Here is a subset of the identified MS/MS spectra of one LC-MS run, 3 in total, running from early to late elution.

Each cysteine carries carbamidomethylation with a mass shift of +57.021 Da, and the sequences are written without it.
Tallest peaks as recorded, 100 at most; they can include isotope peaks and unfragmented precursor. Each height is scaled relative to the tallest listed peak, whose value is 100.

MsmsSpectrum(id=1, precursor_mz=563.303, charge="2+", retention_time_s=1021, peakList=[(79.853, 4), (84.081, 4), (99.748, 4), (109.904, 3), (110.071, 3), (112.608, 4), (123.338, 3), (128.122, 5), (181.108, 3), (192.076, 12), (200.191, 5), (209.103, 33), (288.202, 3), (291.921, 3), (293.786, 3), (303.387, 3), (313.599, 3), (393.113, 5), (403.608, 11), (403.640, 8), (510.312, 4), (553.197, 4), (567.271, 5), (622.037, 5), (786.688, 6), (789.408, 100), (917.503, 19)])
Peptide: AHKPTSSELR, probability 90%
Fragment annotation:
* 288.202 = y2
* 789.408 = y7
* 917.503 = y8
* 209.103 = b2
* 181.108 = a2
* 84.081 = K-NH3 immonium
* 110.071 = H immonium

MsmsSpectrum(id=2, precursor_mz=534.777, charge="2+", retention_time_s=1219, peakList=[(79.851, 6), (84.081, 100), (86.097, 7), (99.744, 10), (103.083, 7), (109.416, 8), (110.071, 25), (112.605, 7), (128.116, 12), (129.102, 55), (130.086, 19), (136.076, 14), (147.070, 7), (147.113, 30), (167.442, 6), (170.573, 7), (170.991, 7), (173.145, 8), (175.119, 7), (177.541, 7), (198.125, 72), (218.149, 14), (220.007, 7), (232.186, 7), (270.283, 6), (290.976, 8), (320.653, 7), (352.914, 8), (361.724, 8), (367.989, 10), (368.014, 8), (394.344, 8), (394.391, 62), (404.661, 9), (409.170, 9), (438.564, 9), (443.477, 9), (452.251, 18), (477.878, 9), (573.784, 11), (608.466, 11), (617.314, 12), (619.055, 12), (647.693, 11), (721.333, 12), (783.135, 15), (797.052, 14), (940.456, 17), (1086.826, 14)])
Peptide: KCSQLAYAK, probability 98%
Fragment annotation:
* 147.113 = y1
* 218.149 = y2
* 452.251 = y4
* 940.456 = y8
* 617.314 = b5
* 129.102 = y1-H2O
* 130.086 = y1-NH3
* 84.081 = K-NH3 immonium
* 86.097 = L/I immonium
* 136.076 = Y immonium

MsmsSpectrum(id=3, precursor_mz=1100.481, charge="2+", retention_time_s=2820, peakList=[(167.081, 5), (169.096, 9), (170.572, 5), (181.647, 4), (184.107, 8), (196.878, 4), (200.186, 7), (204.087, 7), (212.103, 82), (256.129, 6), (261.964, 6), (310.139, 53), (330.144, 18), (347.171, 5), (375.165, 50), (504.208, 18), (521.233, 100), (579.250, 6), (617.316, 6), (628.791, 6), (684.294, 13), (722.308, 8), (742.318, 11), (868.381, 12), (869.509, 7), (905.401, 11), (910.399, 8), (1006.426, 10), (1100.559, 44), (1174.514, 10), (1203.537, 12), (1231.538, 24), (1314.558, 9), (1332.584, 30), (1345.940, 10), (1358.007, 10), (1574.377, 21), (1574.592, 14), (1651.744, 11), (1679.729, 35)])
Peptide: ASPAPNETHYYTPSYPNYQ, probability 90%
Fragment annotation:
* 310.139 = y2
* 521.233 = y4
* 684.294 = y5
* 868.381 = y7
* 256.129 = b3
* 905.401 = b9
* 1231.538 = b11
* 1332.584 = b12
* 1679.729 = b15
* 504.208 = y4-NH3
* 1314.558 = b12-H2O
* 1203.537 = a11
* 1651.744 = a15
* 169.096 = internal PA
* 184.107 = internal PN-CO
* 212.103 = internal PN
* 375.165 = internal YPN
* 579.250 = internal PNETH
* 722.308 = internal PSYPNY
* 742.318 = internal PNETHY

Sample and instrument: The sample under study is from Schistosoma mansoni. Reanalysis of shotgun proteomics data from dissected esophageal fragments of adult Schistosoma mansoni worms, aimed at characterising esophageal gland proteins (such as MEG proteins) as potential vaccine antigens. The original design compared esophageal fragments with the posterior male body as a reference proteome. The sample: material: esophageal fragment of adult worm; time: adult, 45 days after mouse infection. Protease: trypsin. Spectra were acquired on Q Exactive HF.